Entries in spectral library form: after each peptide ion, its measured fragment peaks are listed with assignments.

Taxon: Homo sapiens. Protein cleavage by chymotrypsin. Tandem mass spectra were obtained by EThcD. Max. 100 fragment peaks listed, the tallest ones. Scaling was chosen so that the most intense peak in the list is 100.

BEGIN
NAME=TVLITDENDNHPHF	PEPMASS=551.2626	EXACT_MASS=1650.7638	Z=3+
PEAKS
[148.505, 9]
[148.514, 14]
[148.522, 11]
[148.531, 8]
[178.313, 40]
[183.751, 8]
[201.124, 20] b2
[242.129, 15]
[279.121, 10]
[295.152, 9]
[316.130, 12]
[354.736, 10]
[400.199, 7] y3
[423.736, 8]
[427.293, 9] b4
[444.319, 9] c4
[469.284, 12]
[483.343, 11]
[521.240, 12] z4
[542.290, 13]
[545.367, 29] c5
[547.333, 13]
[613.248, 11] y10^2
[635.282, 26] z5
[643.864, 10]
[644.366, 15]
[654.349, 9]
[654.850, 10]
[660.394, 52] c6
[668.377, 9]
[669.791, 9] y11^2
[696.797, 15]
[706.320, 47]
[718.324, 38] z12^2
[726.332, 77] y12^2
[729.400, 27]
[734.736, 9]
[735.075, 20]
[744.425, 9]
[746.410, 8]
[750.310, 41] z6
[752.365, 100] c13^2
[767.858, 39] z13^2
[789.437, 77] c7
[796.885, 48]
[828.946, 12]
[829.447, 16]
[837.507, 14]
[842.421, 9]
[846.462, 19]
[858.473, 11]
[859.463, 12]
[864.352, 74] z7
[903.479, 96] c8
[907.500, 8]
[954.582, 9]
[956.525, 13]
[965.566, 13]
[971.503, 11]
[987.514, 14]
[988.520, 16]
[993.395, 48] z8
[1018.507, 46] c9
[1028.077, 8]
[1058.575, 10]
[1059.517, 12]
[1072.585, 21]
[1074.593, 13]
[1080.604, 15]
[1084.612, 9]
[1085.567, 32]
[1086.096, 10]
[1086.618, 19]
[1087.513, 14]
[1087.594, 11]
[1089.627, 8]
[1093.594, 8]
[1094.100, 44]
[1101.596, 40]
[1102.599, 83]
[1103.117, 29]
[1104.537, 38]
[1108.423, 24] z9
[1124.440, 16] y9
[1132.547, 14] c10
[1209.468, 12] z10
[1210.476, 17] z10+H
[1225.490, 8] y10
[1225.598, 9]
[1238.651, 12]
[1239.660, 14]
[1366.664, 33] c12
[1436.644, 35] z12+H
[1495.752, 11]
[1504.728, 27]
[1535.713, 29] z13+H
[1593.768, 18]
END
Probability: 99%

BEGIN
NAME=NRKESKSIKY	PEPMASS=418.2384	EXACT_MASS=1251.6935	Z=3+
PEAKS
[114.092, 2]
[120.057, 1]
[131.118, 9]
[136.076, 2] imm(Y)
[137.519, 2]
[137.631, 1]
[148.515, 1]
[164.047, 1]
[178.313, 7]
[178.319, 1]
[188.116, 13]
[221.142, 1]
[249.160, 5]
[250.168, 8]
[271.151, 2] b2
[288.179, 66] c2
[294.158, 13] z2
[310.177, 1] y2
[372.260, 1]
[378.203, 9]
[388.233, 6]
[407.243, 11] z3
[416.274, 100] c3
[423.261, 1] y3
[438.212, 2]
[442.290, 9]
[450.285, 2]
[458.274, 1]
[465.236, 1]
[477.272, 4]
[480.783, 1] c8^2
[494.275, 46] z4
[501.303, 7]
[510.294, 2] y4
[516.328, 4]
[522.825, 20]
[526.288, 1]
[528.320, 1]
[530.306, 2]
[544.832, 97] c9^2
[545.317, 59] c4
[561.825, 23] z9^2
[573.331, 1]
[578.380, 2]
[582.853, 2]
[583.355, 3]
[588.336, 3]
[596.360, 3]
[596.852, 6]
[632.349, 62] c5
[638.389, 3] y5
[707.386, 2]
[709.402, 71] z6
[716.431, 3]
[725.421, 15] y6
[745.434, 2]
[759.436, 4] c6-H
[760.444, 98] c6
[776.367, 1]
[818.375, 1]
[835.402, 3]
[836.418, 2]
[838.320, 1]
[838.445, 95] z7
[847.476, 34] c7
[854.463, 2] y7
[916.546, 2]
[958.594, 6]
[960.561, 85] c8
[966.540, 64] z8
[982.559, 5] y8
[1028.625, 1]
[1030.621, 1]
[1044.641, 4]
[1045.646, 11]
[1061.667, 2]
[1072.637, 6]
[1088.656, 8] c9
[1089.662, 21]
[1122.641, 2] z9
[1123.649, 17] z9+H
[1194.663, 11]
END
Probability: 99%